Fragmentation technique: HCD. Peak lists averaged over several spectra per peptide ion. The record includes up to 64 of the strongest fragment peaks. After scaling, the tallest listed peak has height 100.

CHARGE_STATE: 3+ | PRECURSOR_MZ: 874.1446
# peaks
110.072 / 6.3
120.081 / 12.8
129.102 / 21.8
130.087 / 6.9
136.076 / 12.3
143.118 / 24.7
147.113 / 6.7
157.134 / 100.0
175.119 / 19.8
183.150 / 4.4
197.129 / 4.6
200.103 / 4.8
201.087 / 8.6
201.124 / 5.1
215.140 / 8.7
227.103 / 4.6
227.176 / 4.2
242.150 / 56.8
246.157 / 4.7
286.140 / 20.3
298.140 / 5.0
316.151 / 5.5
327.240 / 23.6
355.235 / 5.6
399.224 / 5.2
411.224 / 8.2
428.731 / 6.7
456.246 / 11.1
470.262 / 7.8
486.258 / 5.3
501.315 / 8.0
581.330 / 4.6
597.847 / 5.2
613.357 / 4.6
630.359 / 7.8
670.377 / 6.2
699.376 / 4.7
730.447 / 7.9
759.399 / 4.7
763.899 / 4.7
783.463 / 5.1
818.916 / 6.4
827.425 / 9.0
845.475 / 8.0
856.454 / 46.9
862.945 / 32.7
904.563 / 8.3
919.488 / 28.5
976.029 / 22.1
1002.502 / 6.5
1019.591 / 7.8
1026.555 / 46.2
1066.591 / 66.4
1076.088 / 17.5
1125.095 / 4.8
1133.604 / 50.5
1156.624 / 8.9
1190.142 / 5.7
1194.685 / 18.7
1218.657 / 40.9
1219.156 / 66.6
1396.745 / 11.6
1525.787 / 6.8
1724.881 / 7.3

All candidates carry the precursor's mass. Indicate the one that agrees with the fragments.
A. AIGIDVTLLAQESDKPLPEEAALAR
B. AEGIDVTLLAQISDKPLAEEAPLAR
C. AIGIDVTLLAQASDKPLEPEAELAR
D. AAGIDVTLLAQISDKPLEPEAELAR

Answer: A (AIGIDVTLLAQESDKPLPEEAALAR). Ion types: b and y; matched: 27 for A, 9 for B, 18 for C and 3 for D.

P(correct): 99%
Fragment matches: 157.13: a2, 175.12: y1, 197.13: int. TL-H2O, 200.10: int. AQ, 201.09: int. EA, 201.12: int. VT, 215.14: int. TL, 227.10: int. PE, 227.18: int. LL, 242.15: b3, 246.16: y2, 286.14: int. GID, 298.14: int. DVT-H2O, 316.15: int. DVT, 327.24: a4, 355.24: b4, 399.22: int. IGID, 428.73: y8²⁺, 470.26: b5, 501.32: y5, 597.85: y11²⁺, 630.36: y6, 670.38: b7, 759.40: y7, 783.46: b8, 818.92: y15-NH3²⁺, 827.43: y15²⁺, 856.45: y8, 862.95: y16²⁺, 919.49: y17²⁺, 976.03: y18²⁺, 1026.56: y19²⁺, 1066.59: y10, 1076.09: y20²⁺, 1125.10: y21-NH3²⁺, 1133.60: y21²⁺, 1190.14: y22²⁺, 1194.69: y11, 1218.66: y23²⁺, 1219.16: y23²⁺ iso1, 1396.75: y13, 1525.79: y14, 1724.88: y16